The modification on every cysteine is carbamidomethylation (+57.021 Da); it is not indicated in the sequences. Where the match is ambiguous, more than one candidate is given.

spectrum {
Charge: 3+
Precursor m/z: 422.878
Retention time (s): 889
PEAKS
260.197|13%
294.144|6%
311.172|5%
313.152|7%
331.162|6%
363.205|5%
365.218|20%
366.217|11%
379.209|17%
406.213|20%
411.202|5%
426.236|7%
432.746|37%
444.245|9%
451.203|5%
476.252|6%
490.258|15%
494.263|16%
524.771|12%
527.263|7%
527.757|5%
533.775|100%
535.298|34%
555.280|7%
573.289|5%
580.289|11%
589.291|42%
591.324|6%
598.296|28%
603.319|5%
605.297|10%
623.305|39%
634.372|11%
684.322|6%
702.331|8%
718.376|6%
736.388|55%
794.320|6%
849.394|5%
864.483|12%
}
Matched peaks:
ion	m/z
internal-SDK-H2O	313.15
internal-SDK	331.16
y3	365.22
y7++	432.75
internal-SDKL	444.25
y4-H2O	476.25
y8++	490.26
y4	494.26
y9-H2O++	524.77
y9++	533.78
y10-H2O++	589.29
y10++	598.30
y5-H2O	605.30
y5	623.31
y6-H2O	718.38
y6	736.39
y7	864.48
What it could be:
1. AESDKLEEFAK	99%
Backbone bonds with an ion: 8 of 10; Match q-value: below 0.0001; Taxon: Myxococcus xanthus; Observed mass: 1265.612 Da; Stretches of unproven order: F9-K11

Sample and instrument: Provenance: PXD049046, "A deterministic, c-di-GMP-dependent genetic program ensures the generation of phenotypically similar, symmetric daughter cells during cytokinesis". Species: Myxococcus xanthus. Sample conditions: material: cells; treatment: biotin 100 µM and cephalexin 35 µg/ml; time: 4 h; medium: 1% CTT liquid medium; extract: streptavidin enrichment of biotinylated proteins, on-bead tryptic digest. Digestion enzyme: trypsin. Instrument = Orbitrap Exploris 480; fragmentation = HCD.